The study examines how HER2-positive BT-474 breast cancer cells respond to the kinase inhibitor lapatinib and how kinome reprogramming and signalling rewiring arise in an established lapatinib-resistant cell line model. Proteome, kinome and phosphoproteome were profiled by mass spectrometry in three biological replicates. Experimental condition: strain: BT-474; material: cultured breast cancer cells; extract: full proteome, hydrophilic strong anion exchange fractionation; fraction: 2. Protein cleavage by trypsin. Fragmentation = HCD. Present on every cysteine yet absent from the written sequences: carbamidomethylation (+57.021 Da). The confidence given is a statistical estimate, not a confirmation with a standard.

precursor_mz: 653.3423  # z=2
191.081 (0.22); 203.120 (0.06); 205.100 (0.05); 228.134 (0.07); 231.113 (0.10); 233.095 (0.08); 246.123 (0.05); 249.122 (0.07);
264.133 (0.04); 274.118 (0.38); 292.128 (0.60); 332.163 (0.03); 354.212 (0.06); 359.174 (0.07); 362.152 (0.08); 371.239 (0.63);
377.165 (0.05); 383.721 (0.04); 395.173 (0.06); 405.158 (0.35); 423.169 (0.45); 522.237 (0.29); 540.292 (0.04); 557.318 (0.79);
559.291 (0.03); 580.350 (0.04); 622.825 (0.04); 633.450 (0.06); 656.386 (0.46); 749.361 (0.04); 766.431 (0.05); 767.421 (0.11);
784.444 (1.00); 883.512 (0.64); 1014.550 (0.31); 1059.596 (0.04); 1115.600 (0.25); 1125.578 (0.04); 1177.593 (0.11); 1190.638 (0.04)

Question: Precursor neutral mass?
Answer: Subtract 1.00728 from the m/z and multiply the result by 2: 1304.670 Da.

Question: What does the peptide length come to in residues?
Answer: 10 residues long.

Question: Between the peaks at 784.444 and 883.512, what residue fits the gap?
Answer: That is a gap of 99.068, so it matches valine (V) (residue mass 99.068).

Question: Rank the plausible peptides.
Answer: (carb)-FTMVQVWPVR - 0.99

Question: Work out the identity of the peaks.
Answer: {"y_3 +PVR": 371.24, "y_4 +W": 557.32, "y_5 +V": 656.39, "y_6 +Q": 784.44, "y_7 +V": 883.51, "y_8 +M": 1014.55, "y_9 +T": 1115.60, "b_1 +(carb)-F": 191.08, "b_2 +T": 292.13, "b_3 +M": 423.17, "b_4 +V": 522.24, "b_6 +QV": 749.36, "y_3-NH3": 354.21, "y_4-NH3": 540.29, "y_6-NH3": 767.42, "b_2-H2O": 274.12, "b_3-H2O": 405.16, "a_2": 264.13, "a_3": 395.17, "int. TM-CO": 205.10, "int. VQ": 228.13, "int. TM": 233.10, "int. TMV": 332.16, "int. MVQ": 359.17}

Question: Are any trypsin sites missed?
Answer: No site was missed.